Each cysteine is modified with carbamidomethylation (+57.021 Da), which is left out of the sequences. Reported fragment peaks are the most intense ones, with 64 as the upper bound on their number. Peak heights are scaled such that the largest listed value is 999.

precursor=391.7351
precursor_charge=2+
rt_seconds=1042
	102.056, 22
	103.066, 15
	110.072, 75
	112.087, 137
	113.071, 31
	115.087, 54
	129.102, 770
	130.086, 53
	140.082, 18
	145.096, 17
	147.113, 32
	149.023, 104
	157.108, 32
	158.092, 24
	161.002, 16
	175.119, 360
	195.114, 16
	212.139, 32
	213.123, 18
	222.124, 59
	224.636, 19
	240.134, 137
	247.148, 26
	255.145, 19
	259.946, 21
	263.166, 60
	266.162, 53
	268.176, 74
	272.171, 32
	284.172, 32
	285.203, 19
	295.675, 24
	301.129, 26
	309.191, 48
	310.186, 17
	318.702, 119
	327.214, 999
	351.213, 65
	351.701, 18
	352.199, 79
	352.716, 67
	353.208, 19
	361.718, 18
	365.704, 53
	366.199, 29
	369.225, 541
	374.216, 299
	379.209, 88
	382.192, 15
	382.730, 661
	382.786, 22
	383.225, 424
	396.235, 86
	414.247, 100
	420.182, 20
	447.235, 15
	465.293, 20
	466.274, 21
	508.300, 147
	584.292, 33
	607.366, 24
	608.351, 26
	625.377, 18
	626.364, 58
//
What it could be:
  GTVRPPR (70%)
Ion assignments: [(175.119, "y1+ +R"), (272.171, "y2+ +P"), (369.225, "y3+ +P"), (263.166, "y4++ +R"), (414.247, "b4+"), (608.351, "b6+ +PP"), (157.108, "y1-H2O+"), (158.092, "y1-NH3+"), (255.145, "y2-NH3+"), (351.213, "y3-H2O+"), (352.199, "y3-NH3+"), (508.300, "y4-NH3+"), (607.366, "y5-NH3+"), (240.134, "b3-H2O+"), (396.235, "b4-H2O+"), (247.148, "b5-H2O++"), (295.675, "b6-H2O++"), (382.730, "precursor-H2O++"), (383.225, "precursor-NH3++"), (195.114, "int PP"), (112.087, "Imm-R-NH3")]

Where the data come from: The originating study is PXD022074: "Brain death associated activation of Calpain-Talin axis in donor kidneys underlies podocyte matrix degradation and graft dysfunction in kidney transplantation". Sample: Homo sapiens. Digestion: trypsin. For these measurements the instrument was Q Exactive HF.